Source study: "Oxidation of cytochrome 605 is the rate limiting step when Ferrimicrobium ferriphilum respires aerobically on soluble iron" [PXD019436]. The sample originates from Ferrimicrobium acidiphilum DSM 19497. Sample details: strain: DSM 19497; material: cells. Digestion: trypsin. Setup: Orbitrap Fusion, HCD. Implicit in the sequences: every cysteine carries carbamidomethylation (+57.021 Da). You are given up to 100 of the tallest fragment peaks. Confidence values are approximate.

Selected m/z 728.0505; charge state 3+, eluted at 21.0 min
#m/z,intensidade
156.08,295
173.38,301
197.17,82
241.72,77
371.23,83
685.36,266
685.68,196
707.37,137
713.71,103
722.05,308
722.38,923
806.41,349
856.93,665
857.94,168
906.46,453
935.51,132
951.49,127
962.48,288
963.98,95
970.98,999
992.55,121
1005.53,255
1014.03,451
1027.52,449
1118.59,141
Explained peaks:
156.08 y1 +H
1118.59 y10
806.41 y15^2
856.93 y16^2 +T
906.46 y17^2 +V
970.98 y18^2 +E
1027.52 y19^2 +I
371.23 b3 +KIE
951.49 b9
1014.03 b19^2
962.48 y18-NH3^2
1005.53 b19-NH3^2
722.05 parent-H2O^3
722.38 parent-NH3^3
Rank 1: KIEVTGGEHLHVRPVSEGTH
Confidence: 90%
Mods: none
Monoisotopic mass: 2181.1291 Da
Matched intensity: 78%
Protein's organism: Ferrimicrobium acidiphilum
Neutral mass: 2181.130 Da
Order not shown by the fragments: G6-H9, H11-T19